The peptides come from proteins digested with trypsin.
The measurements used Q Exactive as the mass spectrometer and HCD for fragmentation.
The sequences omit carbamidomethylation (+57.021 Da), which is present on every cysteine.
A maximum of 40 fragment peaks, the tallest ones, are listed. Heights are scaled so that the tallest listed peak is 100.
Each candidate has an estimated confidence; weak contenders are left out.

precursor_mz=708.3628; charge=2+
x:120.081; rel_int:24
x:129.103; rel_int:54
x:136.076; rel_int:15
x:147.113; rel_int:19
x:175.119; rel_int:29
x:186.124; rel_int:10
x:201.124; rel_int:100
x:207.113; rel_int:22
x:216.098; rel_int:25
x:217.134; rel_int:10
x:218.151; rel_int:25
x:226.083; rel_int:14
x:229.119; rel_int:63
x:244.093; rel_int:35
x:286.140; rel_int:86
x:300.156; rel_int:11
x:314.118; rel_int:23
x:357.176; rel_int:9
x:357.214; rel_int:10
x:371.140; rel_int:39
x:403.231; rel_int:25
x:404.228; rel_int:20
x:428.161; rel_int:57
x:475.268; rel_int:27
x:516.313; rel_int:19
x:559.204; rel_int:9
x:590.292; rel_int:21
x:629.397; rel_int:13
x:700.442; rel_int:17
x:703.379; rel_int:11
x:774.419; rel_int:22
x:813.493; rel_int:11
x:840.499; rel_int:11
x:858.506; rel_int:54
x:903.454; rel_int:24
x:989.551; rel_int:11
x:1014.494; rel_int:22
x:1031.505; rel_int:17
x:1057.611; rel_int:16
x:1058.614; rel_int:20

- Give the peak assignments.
  m/z 147.11: y1 +K
m/z 218.15: y2 +A
m/z 404.23: y3 +W
m/z 475.27: y4 +A
m/z 590.29: y5 +D
m/z 703.38: y6 +I
m/z 774.42: y7 +A
m/z 903.45: y8 +E
m/z 1031.51: y9 +Q
m/z 229.12: b2 +DL
m/z 286.14: b3 +G
m/z 129.10: y1-H2O
m/z 1014.49: y9-NH3
m/z 201.12: a2
m/z 300.16: AID internal
m/z 357.18: VQE internal

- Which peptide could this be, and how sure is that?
  DLGVQEAIDAWAK
Posterior probability: 99%
Other candidates: none found

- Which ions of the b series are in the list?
  b2 and b3.

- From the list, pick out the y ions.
  y1, y2, y3, y4, y5, y6, y7, y8 and y9.

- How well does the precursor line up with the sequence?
  The error is +1.3 ppm relative to the theoretical m/z of 708.3619.